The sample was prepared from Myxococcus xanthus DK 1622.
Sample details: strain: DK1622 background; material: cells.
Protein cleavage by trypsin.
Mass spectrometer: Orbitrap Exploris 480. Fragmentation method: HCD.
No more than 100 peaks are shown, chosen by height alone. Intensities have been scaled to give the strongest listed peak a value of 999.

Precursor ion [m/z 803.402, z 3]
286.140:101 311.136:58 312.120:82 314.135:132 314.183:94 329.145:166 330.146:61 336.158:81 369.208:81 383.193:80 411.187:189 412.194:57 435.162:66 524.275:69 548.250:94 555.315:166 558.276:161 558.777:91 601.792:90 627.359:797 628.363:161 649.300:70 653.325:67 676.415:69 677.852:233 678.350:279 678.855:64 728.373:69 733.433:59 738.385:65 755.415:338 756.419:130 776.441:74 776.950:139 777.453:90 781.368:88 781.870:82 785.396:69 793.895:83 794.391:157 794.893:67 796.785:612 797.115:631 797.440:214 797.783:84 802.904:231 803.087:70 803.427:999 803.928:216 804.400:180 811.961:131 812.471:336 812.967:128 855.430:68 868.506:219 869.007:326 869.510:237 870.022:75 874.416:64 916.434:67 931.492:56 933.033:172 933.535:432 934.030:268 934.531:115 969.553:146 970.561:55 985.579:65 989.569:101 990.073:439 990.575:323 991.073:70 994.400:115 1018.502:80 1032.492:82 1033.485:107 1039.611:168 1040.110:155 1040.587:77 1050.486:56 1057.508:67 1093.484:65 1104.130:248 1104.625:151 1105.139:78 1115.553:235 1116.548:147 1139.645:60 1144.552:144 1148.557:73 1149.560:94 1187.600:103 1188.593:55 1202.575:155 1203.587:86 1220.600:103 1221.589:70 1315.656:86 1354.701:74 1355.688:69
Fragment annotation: [(627.359, "y6+"), (314.183, "y6++"), (755.415, "y7+"), (868.506, "y8+"), (969.553, "y9+"), (1187.600, "y11+"), (336.158, "b3+"), (916.434, "b9+"), (738.385, "y7-NH3+"), (628.363, "y6+ M+1"), (756.419, "y7+ M+1"), (869.510, "y8+ M+1"), (970.561, "y9+ M+1")]
Proposed sequence: AYTPTDPGLFSASMTLQPANAVR
Confidence: probable, 90%
Next best: nothing close
Modifications: none | Formula: C106H166N28O34S | Calculated monoisotopic mass: 2407.1842 Da | Matched intensity: 16% | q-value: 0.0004 | Protein: Peptidase, M16 (Pitrilysin) family (MXAN_1141, Q1DD72) | Order taken from the database: A1-T3, P4-L9, F10-A12, S13-M14, P18-R23